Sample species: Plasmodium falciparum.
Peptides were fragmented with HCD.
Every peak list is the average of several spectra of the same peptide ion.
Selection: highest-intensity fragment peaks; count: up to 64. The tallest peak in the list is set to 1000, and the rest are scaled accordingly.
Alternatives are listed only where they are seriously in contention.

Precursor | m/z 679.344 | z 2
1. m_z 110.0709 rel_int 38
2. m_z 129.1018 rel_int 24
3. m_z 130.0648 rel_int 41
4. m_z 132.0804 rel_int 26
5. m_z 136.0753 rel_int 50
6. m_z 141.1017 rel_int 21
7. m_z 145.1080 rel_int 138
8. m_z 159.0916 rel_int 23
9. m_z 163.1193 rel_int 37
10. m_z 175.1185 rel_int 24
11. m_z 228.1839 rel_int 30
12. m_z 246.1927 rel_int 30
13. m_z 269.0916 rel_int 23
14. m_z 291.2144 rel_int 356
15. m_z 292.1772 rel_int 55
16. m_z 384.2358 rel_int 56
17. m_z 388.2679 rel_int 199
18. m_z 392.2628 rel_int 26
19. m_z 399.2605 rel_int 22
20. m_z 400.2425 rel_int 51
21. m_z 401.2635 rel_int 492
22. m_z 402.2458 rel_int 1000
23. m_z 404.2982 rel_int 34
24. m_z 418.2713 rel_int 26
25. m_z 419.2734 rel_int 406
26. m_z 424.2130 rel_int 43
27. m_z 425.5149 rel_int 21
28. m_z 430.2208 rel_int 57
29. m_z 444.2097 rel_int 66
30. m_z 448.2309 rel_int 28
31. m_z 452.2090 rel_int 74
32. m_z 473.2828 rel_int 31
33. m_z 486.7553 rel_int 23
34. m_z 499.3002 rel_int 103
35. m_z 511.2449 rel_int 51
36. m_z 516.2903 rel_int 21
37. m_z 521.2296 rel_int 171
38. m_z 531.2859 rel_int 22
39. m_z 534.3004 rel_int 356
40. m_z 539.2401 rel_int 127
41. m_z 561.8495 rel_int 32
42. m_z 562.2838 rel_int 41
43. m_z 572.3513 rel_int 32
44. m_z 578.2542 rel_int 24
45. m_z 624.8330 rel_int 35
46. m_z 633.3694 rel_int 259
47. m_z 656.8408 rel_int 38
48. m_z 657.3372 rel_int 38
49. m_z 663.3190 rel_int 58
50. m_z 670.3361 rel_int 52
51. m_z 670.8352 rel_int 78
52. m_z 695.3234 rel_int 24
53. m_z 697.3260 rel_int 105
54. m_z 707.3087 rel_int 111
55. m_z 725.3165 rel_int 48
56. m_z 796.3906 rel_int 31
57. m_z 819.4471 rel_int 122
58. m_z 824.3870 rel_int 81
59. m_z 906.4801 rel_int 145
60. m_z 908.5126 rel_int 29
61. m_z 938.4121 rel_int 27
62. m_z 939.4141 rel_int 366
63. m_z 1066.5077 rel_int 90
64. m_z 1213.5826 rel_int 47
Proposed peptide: (itraq4)-FC(cam)SWVDQK(itraq4), high, 99%
PTMs: an iTRAQ 4-plex tag on the N-terminus, carbamidomethylation on C2 and an iTRAQ 4-plex tag on K8; Calculated mass: 1356.6740 Da; Share of listed intensity explained: 76%; Bond coverage: 7 of 7
Assigned peaks:
145.1080: intact tag
159.0916: immonium W
291.2144: y(1)
292.1772: b(1)
401.2635: y(2)-H2O
402.2458: y(2)-NH3
419.2734: y(2)
424.2130: a(2)
452.2090: b(2)
511.2449: a(3)
516.2903: y(3)-H2O
521.2296: b(3)-H2O
534.3004: y(3)
539.2401: b(3)
633.3694: y(4)
670.3361: precursor-H2O++
670.8352: precursor-NH3++
697.3260: a(4)
707.3087: b(4)-H2O
725.3165: b(4)
796.3906: a(5)
819.4471: y(5)
824.3870: b(5)
906.4801: y(6)
939.4141: b(6)
1066.5077: y(7)